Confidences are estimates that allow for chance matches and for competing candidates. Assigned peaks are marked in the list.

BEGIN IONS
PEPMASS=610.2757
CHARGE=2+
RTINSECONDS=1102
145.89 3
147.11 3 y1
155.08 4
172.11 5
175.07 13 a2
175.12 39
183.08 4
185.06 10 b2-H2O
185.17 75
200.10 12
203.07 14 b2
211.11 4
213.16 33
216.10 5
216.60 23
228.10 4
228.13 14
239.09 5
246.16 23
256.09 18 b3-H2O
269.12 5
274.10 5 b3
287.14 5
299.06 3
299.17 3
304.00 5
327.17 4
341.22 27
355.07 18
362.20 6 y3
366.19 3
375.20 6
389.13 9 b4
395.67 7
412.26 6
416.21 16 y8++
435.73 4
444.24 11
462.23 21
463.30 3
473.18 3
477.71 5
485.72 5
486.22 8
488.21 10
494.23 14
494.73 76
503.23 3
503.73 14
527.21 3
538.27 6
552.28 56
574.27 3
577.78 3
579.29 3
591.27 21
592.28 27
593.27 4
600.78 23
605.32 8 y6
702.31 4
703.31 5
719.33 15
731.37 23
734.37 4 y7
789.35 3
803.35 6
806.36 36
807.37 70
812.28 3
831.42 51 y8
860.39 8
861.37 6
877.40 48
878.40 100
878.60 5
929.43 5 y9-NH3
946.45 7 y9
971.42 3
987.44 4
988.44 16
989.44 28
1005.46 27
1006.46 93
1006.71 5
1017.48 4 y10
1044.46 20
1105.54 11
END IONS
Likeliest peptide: DSADPEGSVSQK
Conf.: fairly confident, 90%
PTMs: none; Molecular formula: C48H78N14O23; Error: +0.3 ppm; Explained intensity: 13%; Backbone bonds with an ion: 7 of 11; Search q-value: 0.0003; Precursor neutral mass: 1218.537 Da; Specificity: one end was not made by the enzyme; Residues whose order the peaks leave open: D1-S2, G7-V9, S10-Q11

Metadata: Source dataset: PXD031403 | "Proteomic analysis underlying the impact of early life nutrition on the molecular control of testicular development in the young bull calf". Sample from Bos taurus. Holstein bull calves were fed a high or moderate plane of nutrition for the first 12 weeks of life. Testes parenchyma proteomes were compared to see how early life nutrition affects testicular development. Conditions of this sample: material: testes parenchyma. Enzyme: trypsin. The instrument in this experiment was Q Exactive; ions were fragmented by HCD.